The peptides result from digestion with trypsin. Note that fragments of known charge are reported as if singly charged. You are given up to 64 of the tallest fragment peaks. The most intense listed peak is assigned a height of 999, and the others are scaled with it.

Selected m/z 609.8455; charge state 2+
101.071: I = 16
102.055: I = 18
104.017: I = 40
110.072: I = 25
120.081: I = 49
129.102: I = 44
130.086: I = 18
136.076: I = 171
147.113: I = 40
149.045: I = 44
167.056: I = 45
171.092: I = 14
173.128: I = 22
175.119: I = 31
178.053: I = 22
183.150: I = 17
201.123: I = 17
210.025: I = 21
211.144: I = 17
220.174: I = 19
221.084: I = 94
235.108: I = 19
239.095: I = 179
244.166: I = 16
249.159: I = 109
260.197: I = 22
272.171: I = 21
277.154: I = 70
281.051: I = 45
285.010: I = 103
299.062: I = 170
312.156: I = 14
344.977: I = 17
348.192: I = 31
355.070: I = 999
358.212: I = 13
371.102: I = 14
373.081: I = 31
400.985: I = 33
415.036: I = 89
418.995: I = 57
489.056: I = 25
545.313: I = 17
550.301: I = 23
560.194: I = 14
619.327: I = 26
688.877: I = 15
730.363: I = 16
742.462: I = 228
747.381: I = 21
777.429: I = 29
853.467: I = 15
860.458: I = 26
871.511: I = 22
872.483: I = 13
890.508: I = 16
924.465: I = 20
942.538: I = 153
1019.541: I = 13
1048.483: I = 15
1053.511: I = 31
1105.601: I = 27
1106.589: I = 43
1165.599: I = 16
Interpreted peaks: y1 +R 175.119, y2 +P 272.171, y6 742.462, y7 +E 871.511, y8 +A 942.538, y9 +Y 1105.601, b2 +IY 277.154, b3 +A 348.192, a2 249.159, internal PFL 358.212, E immonium 102.055, F immonium 120.081, Y immonium 136.076
Putative IDs:
- IYAEPFLLPR [secure, 99%]
Molecular formula: C60H91N13O14
Precursor error: -3.6 ppm
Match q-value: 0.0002
Measured neutral mass: 1217.676 Da